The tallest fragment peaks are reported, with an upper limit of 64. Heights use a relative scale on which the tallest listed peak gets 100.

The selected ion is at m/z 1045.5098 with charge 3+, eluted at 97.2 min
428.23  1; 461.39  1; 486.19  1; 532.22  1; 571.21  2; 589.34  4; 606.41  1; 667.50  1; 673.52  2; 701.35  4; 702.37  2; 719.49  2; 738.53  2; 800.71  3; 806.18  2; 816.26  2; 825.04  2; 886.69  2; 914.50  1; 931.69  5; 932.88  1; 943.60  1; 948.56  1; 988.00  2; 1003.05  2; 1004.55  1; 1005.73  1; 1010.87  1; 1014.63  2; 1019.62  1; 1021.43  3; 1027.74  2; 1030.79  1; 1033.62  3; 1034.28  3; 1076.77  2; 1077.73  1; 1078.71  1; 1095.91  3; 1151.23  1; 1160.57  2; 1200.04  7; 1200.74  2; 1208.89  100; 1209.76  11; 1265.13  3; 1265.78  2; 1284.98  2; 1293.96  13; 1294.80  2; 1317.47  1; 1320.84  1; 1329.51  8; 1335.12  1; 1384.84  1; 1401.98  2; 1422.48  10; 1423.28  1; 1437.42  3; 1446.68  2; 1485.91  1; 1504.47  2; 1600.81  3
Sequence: QYGEAGLPENTINVYTNGHAGQSLAAYAPK
Confidence: 0.99
Other contenders: none close
Calculated mass: 3133.5105 Da | Error: -0.9 ppm | Protein match: Glutamate synthase, large subunit (gltB, A0A0H3KEH4) | Location: 1250-1279 | Species: Staphylococcus aureus | Measured neutral mass: 3133.508 Da | Stretches of unproven order: Q1-Y2, G3-G6, P8-E9, N10-T11, I12-V14, Y15-H19, A20-K30
What each peak is:
589.34 → b6-NH3
701.35 → b7-H2O
806.18 → y23+++
825.04 → y16++
988.00 → y19++
1076.77 → y11
1077.73 → y11 isotope
1095.91 → y21++
1208.89 → y23++
1265.13 → y24++
1293.96 → y25++ or b25++
1329.51 → y26++ or b26++
1422.48 → y28++
1437.42 → b28-H2O++

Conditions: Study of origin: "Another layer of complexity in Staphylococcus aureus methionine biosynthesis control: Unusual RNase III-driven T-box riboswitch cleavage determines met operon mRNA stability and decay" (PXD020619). The sample comes from Staphylococcus aureus subsp. aureus str. Newman. The sample was digested using trypsin. Fragmentation = CID. Fragment m/z values are accurate only to about 0.5.